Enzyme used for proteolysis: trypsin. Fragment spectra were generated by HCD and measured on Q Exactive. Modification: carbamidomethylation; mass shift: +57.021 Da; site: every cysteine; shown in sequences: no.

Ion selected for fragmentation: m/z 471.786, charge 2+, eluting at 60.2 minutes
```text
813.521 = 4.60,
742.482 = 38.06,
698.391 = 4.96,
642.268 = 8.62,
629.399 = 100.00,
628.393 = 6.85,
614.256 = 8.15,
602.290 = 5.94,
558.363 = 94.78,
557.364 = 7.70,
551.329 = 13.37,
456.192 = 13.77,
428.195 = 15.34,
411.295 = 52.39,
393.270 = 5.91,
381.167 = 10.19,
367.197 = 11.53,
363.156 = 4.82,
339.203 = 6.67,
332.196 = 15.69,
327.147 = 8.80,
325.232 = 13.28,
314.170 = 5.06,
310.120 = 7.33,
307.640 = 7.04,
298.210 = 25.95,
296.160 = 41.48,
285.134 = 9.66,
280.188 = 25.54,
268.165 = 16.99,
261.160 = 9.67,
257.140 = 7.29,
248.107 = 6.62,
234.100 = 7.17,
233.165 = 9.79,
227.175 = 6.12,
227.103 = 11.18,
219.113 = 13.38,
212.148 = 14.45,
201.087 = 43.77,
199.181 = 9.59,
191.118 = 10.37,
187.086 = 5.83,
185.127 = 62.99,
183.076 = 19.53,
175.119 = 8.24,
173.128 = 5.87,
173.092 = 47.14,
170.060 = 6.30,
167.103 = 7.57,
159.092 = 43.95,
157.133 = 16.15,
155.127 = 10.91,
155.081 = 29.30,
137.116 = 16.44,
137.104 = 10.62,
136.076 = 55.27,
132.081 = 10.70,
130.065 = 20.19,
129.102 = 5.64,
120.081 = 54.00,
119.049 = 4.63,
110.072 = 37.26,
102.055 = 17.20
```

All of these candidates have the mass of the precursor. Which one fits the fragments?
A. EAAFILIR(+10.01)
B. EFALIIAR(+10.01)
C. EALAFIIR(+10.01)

C
Compare the matched b and y ions: 6 for A, 3 for B and 9 for C.

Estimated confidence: 0.99
Matched peaks: 185.127 -> y1, 298.210 -> y2, 411.295 -> y3, 558.363 -> y4, 629.399 -> y5, 742.482 -> y6, 813.521 -> y7, 201.087 -> b2, 314.170 -> b3, 183.076 -> b2-H2O, 296.160 -> b3-H2O, 367.197 -> b4-H2O, 102.055 -> a1, 173.092 -> a2, 191.118 -> int AF-CO, 199.181 -> int II-CO, 219.113 -> int AF, 227.175 -> int II, 233.165 -> int FI-CO, 261.160 -> int FI, 332.196 -> int LAF, 120.081 -> F immonium